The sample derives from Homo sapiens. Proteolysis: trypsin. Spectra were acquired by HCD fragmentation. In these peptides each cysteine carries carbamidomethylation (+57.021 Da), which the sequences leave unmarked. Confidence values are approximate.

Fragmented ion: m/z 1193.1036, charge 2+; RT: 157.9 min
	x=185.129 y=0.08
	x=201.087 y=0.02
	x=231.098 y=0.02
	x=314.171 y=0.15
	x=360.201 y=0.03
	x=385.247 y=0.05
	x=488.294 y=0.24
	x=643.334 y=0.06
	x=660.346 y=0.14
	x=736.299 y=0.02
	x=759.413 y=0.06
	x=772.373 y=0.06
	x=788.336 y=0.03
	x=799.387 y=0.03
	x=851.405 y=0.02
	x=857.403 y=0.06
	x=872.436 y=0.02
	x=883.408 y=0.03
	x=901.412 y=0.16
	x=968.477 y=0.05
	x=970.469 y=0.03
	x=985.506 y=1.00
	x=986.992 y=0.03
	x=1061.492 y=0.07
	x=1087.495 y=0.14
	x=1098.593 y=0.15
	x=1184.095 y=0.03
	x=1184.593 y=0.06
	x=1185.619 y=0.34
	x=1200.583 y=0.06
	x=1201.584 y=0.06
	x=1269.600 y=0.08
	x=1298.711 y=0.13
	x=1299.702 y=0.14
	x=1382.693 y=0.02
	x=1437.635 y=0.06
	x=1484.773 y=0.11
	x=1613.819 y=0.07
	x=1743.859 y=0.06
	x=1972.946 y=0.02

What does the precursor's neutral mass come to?
First m/z − 1.00728, then × 2: 2384.193 Da.

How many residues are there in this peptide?
21 residues long.

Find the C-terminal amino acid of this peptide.
Lysine (K)

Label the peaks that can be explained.
185.13 is b2, 201.09 is internal AE, 231.10 is internal TE, 314.17 is b3, 488.29 is y4, 643.33 is b6, 660.35 is y6, 759.41 is y7, 772.37 is b7, 883.41 is b8-H2O, 901.41 is b8, 968.48 is y9-NH3, 985.51 is y9, 986.99 is y17++, 1087.50 is b9, 1098.59 is y10, 1184.10 is parent-H2O++, 1184.59 is parent-NH3++, 1185.62 is y11, 1200.58 is b10, 1201.58 is b10 M+1, 1269.60 is b11-H2O, 1298.71 is y12, 1382.69 is b12-H2O, 1484.77 is y13, 1613.82 is y14, 1972.95 is y17

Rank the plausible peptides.
LAEVTEEEWLSIPEVGDARNK (0.99)

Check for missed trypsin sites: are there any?
1 left uncut: after R19.

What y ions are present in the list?
y4, y6, y7, y9, y10, y11, y12, y13, y14 and y17.

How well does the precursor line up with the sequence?
With a calculated m/z of 1193.1003, the error comes to +2.8 ppm.